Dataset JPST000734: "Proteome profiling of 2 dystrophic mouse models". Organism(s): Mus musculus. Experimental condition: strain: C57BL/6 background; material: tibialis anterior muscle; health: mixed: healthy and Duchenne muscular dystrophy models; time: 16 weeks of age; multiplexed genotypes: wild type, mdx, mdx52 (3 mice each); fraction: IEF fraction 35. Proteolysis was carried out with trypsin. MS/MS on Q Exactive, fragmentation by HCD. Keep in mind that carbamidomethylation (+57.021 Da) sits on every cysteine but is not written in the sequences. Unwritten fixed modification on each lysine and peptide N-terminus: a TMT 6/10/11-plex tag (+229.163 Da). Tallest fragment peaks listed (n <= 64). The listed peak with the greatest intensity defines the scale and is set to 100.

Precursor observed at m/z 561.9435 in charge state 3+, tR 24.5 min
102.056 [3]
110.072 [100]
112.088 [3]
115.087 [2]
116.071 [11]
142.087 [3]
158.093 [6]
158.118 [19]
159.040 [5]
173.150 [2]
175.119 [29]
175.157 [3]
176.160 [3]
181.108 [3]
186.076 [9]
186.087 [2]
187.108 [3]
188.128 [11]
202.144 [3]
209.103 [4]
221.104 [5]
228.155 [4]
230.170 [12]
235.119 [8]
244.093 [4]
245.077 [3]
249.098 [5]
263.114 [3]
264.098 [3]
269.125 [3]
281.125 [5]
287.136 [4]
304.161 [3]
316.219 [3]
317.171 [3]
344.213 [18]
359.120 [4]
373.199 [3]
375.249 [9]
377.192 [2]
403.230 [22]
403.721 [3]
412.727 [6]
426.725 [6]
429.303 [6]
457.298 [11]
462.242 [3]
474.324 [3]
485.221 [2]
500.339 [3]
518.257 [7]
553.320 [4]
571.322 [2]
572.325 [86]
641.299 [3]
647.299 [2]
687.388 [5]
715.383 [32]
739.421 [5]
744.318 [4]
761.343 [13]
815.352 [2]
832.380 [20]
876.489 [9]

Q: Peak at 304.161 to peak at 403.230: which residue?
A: The spacing of 99.069 matches valine (V), whose residue mass is 99.068.

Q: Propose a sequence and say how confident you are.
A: NIDE(me)HANEDVER
Estimated probability: 0.90

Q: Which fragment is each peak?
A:
175.119,y1
304.161,y2
403.230,y3
518.257,y4
647.299,y5
761.343,y6
832.380,y7
485.221,y8^2+
344.213,b1
457.298,b2
572.325,b3
715.383,b4
426.725,b5^2+
462.242,b6^2+
641.299,b9^2+
158.093,y1-NH3
287.136,y2-NH3
744.318,y6-NH3
815.352,y7-NH3
316.219,a1
429.303,a2
687.388,a4
181.108,internal HA-CO
186.087,internal AN
209.103,internal HA
244.093,internal NE
245.077,internal ED
263.114,internal E(me)H-H2O
281.125,internal E(me)H
359.120,internal NED
102.056,Imm-E
110.072,Imm-H
112.088,Imm-R-NH3
230.170,cleaved tag

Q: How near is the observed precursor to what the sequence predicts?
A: theoretical_mz=561.9427; error=+1.4 ppm.

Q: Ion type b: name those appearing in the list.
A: b1, b2, b3, b4, b5, b6 and b9.

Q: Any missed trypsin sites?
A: It has none.